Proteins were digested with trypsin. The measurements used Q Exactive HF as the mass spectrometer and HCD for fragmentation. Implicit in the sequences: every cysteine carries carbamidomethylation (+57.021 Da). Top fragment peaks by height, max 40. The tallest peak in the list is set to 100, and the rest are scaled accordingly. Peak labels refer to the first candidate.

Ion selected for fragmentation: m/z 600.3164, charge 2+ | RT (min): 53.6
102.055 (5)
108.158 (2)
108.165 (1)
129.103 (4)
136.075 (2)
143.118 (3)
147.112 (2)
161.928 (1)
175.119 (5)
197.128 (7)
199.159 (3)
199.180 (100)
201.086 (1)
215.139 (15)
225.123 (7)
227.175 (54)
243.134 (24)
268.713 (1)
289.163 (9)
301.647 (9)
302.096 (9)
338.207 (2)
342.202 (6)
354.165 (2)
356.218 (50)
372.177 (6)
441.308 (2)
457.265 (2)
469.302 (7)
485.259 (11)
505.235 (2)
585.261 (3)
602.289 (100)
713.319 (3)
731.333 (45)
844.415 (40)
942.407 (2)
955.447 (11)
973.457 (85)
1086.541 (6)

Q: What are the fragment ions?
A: 175.119 is y1 +R; 289.163 is y2 +N; 505.235 is y4 +SE; 602.289 is y5 +P; 301.647 is y5^2; 731.333 is y6 +E; 844.415 is y7 +I; 973.457 is y8 +E; 1086.541 is y9 +I; 227.175 is b2 +II; 356.218 is b3 +E; 469.302 is b4 +I; 585.261 is y5-NH3; 713.319 is y6-H2O; 955.447 is y8-H2O; 338.207 is b3-H2O; 199.180 is a2; 441.308 is a4; 215.139 is int(IE-CO); 225.123 is int(IE-H2O); 243.134 is int(IE); 354.165 is int(EIE-H2O); 372.177 is int(EIE); 485.259 is int(IEIE); 102.055 is E immonium

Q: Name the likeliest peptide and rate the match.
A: IIEIEPSENR (99%)

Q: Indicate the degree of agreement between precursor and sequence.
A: By calculation the m/z is 600.3170, which means an error of -0.9 ppm.